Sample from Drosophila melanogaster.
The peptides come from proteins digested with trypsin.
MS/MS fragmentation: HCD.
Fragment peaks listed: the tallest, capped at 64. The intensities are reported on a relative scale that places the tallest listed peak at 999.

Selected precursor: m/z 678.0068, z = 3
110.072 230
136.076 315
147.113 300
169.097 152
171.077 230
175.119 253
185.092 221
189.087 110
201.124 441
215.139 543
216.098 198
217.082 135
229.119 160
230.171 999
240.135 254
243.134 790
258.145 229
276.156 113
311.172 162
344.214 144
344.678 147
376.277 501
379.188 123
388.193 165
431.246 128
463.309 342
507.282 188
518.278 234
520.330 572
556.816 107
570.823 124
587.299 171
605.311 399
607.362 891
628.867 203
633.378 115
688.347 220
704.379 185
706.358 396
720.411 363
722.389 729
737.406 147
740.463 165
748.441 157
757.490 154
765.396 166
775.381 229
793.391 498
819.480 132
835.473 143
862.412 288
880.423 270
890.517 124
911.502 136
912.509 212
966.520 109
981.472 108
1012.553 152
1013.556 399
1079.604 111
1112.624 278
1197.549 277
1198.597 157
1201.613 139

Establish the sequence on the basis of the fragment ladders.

Charge 3+ and m/z 678.0068 put the neutral mass of the precursor at 2030.999 Da.

Series: y; read from: C-terminus; start: water plus a proton (19.018):
y1 376.277: +357.259 = K(+229.16)
y2 463.309: +87.032 = S
y3 520.330: +57.021 = G
y4 607.362: +87.032 = S
y5 722.389: +115.027 = D
y6 835.473: +113.084 = L/I
The last y ion falls 1196.53 short of MH+, which corresponds to a stretch of undetermined residues

b ladder from the N-terminus, baseline proton = 1.007:
b1 344.214: +343.207 = N with the terminal +229.16
b2 431.246: +87.032 = S
b3 518.278: +87.032 = S
b4 605.311: +87.033 = S
b5 706.358: +101.047 = T
b6 793.391: +87.033 = S
b7 880.423: +87.032 = S
b8 981.472: +101.049 = T
b10 1197.549: +216.077 = a mass that would fit D + T, or E + S

So far the sequence reads (tmt)-NSSSTSST(216.077 Da)LDSGSK(tmt), with masses in place of the unread parts. Read L as L or I.

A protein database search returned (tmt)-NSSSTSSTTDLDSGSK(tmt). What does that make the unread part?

Gap 216.077 -> TD (216.075)
The peptide's calculated mass is 2031.001 Da.

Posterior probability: 99%
Identified fragments:
tag ion: 230.171
b1: 344.214
y1: 376.277
b2: 431.246
y2: 463.309
b3: 518.278
y3: 520.330
b4-H2O: 587.299
b4: 605.311
y4: 607.362
b5-H2O: 688.347
y5-H2O: 704.379
b5: 706.358
y5: 722.389
a6: 765.396
b6-H2O: 775.381
b6: 793.391
y6: 835.473
b7-H2O: 862.412
b7: 880.423
b8: 981.472
b10: 1197.549